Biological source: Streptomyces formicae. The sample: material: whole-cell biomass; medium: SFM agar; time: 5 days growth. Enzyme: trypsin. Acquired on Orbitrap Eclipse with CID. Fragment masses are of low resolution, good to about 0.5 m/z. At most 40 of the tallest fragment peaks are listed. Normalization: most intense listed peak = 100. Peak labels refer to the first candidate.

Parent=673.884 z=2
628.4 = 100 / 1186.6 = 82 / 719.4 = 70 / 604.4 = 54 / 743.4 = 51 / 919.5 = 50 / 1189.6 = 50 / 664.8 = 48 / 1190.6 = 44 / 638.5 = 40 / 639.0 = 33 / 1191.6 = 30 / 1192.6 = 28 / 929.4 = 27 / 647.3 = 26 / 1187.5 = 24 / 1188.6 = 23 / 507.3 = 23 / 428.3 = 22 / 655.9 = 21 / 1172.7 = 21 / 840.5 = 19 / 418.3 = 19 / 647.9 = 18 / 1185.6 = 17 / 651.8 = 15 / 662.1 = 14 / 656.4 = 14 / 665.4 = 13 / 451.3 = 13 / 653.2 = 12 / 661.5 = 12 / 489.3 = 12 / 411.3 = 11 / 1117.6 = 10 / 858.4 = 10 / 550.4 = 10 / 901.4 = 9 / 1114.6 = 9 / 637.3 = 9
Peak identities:
  428.3 y4
  628.4 y6 +TV
  743.4 y7 +D
  858.4 y8 +D
  929.4 y9 +A
  418.3 b1 +[TMTpro]-L
  489.3 b2 +A
  604.4 b3 +D
  719.4 b4 +D
  919.5 b6 +TV
  1172.7 b9 +PVG
  411.3 y4-NH3
  901.4 b6-H2O
  664.8 precursor-H2O^2+
First choice: [TMTpro]-LADDTVPVGR
Probability: 0.99
Modifications: a TMTpro tag on the N-terminus
Calculated mass: 1345.7526 Da
Matched intensity: 45%
Bond coverage: 6 of 9
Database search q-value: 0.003
Species: Streptomyces formicae
Order taken from the database: T5-V6, P7-G9